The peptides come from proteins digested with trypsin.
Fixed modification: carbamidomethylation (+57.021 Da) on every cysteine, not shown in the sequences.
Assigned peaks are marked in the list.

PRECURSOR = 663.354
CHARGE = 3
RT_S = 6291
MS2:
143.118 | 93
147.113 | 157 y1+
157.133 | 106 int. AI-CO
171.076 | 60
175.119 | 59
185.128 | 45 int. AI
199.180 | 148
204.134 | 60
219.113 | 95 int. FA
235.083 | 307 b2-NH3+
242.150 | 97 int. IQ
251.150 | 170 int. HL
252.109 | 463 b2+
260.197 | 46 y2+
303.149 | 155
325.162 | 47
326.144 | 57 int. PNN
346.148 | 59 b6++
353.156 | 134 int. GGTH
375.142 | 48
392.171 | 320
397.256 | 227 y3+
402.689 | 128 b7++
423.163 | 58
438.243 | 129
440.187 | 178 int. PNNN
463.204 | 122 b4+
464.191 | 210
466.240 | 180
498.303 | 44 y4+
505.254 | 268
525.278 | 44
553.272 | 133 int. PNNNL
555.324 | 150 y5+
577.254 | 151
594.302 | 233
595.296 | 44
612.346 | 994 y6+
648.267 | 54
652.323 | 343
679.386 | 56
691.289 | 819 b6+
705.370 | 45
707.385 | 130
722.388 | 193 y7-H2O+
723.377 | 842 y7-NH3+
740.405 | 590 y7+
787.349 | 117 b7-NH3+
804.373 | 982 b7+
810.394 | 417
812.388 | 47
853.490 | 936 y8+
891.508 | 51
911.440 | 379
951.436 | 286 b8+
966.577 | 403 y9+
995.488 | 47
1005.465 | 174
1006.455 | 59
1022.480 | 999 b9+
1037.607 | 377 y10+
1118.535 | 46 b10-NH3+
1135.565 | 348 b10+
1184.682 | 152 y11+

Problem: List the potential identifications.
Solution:
1. NHPNNNLFAIIQGGTHLK, secure

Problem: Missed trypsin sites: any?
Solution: Zero.